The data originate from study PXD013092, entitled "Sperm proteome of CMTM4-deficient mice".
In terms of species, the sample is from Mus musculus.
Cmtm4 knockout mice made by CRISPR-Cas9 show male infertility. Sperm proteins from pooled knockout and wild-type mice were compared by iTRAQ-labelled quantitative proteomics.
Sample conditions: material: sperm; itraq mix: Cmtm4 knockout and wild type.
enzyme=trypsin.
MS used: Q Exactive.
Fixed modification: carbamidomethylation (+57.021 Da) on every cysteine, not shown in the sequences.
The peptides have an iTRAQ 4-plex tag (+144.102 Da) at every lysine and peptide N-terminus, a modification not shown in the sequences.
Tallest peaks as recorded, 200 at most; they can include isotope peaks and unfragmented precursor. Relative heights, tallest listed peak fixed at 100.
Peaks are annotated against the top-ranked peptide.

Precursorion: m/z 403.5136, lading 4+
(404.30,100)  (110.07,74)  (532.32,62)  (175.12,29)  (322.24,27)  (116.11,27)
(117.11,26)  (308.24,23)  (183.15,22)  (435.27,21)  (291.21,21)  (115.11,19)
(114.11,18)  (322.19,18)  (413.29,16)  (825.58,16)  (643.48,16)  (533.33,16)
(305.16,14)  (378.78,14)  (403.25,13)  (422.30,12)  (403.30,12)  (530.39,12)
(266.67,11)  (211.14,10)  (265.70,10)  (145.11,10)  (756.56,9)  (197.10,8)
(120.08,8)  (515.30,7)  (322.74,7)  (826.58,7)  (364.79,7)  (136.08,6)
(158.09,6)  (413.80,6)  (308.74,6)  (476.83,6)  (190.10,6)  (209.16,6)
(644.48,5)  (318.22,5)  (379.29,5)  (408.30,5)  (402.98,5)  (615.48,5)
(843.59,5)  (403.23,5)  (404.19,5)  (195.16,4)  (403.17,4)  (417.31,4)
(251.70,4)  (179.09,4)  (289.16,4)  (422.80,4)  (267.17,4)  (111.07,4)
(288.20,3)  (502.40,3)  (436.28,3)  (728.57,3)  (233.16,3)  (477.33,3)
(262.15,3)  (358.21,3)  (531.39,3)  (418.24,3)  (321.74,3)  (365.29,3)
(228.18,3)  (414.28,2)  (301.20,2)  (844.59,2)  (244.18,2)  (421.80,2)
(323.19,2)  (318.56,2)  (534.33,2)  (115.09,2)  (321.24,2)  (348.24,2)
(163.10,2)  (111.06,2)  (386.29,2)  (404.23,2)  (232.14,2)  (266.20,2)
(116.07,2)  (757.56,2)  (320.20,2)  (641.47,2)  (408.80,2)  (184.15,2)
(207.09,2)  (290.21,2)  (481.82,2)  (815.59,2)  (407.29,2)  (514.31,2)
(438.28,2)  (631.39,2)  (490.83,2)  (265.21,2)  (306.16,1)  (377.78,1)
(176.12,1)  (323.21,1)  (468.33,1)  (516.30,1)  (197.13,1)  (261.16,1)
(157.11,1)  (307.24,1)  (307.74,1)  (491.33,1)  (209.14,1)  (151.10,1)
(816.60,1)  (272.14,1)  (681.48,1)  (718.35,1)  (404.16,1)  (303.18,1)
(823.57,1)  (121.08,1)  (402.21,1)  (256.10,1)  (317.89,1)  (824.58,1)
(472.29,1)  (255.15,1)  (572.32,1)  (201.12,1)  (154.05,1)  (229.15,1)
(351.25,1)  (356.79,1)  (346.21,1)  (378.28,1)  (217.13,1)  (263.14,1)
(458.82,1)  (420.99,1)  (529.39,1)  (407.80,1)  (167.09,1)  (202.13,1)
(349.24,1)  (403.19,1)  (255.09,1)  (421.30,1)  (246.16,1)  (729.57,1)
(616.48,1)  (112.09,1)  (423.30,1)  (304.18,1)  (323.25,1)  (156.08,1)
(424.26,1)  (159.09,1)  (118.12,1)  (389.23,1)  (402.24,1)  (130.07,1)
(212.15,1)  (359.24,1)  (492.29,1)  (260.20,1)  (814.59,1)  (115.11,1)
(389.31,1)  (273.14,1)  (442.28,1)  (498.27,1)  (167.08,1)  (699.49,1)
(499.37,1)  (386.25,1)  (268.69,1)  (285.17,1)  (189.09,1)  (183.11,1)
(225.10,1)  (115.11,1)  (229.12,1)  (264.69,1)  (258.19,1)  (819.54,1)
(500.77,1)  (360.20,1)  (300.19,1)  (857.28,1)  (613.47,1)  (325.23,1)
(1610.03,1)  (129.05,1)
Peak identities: 175.12 is y1, 322.19 is y2, 435.27 is y3, 532.32 is y4, 266.67 is y4++, 631.39 is y5, 417.31 is b1, 209.16 is b1++, 530.39 is b2, 265.70 is b2++, 643.48 is b3, 322.24 is b3++, 756.56 is b4, 378.78 is b4++, 843.59 is b5, 422.30 is b5++, 490.83 is b6++, 157.11 is y1-H2O, 158.09 is y1-NH3, 305.16 is y2-NH3, 418.24 is y3-NH3, 514.31 is y4-H2O, 515.30 is y4-NH3, 825.58 is b5-H2O, 413.29 is b5-H2O++, 481.82 is b6-H2O++, 389.31 is a1, 502.40 is a2, 615.48 is a3, 728.57 is a4, 815.59 is a5, 183.11 is int. LS-H2O, 183.15 is int. PI-CO, 197.10 is int. SH-CO, 197.13 is int. VP, 201.12 is int. LS, 207.09 is int. SH-H2O, 211.14 is int. PI, 225.10 is int. SH, 233.16 is int. IF-CO, 261.16 is int. IF, 358.21 is int. PIF, 110.07 is Imm-H, 112.09 is Imm-R-NH3, 120.08 is Imm-F, 145.11 is tag ion, 114.11 is reporter, 115.11 is reporter, 115.11 is reporter, 115.11 is reporter, 116.11 is reporter, 117.11 is reporter, 111.07 is Imm-H 13C, 118.12 is reporter 13C, 121.08 is Imm-F 13C, 176.12 is y1 13C, 184.15 is int. PI-CO 13C, 212.15 is int. PI 13C, 266.20 is b2++ 13C, 267.17 is y4++ 13C, 306.16 is y2-NH3 13C, 322.74 is b3++ 13C, 323.19 is y2 13C, 323.25 is b3++ 13C2, 379.29 is b4++ 13C, 413.80 is b5-H2O++ 13C, 422.80 is b5++ 13C, 423.30 is b5++ 13C2, 436.28 is y3 13C, 491.33 is b6++ 13C, 516.30 is y4-NH3 13C, 531.39 is b2 13C, 533.33 is y4 13C, 534.33 is y4 13C2, 616.48 is a3 13C, 644.48 is b3 13C, 729.57 is a4 13C, 757.56 is b4 13C, 816.60 is a5 13C, 826.58 is b5-H2O 13C, 844.59 is b5 13C
Proposed sequence: KLLLSHVPIFR
Match confidence: confident
Modifications: only the fixed ones
Chemical formula: C72[13C]6H131N19[15N]2O15
Monoisotopic mass: 1610.0276 Da
Error: -1.4 ppm
Intensity explained: 64%
Bonds covered: 10 of 10
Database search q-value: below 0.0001
Protein: Radial spoke head 14 homolog (Rsph14, Q9D3W1)
Measured neutral mass: 1610.025 Da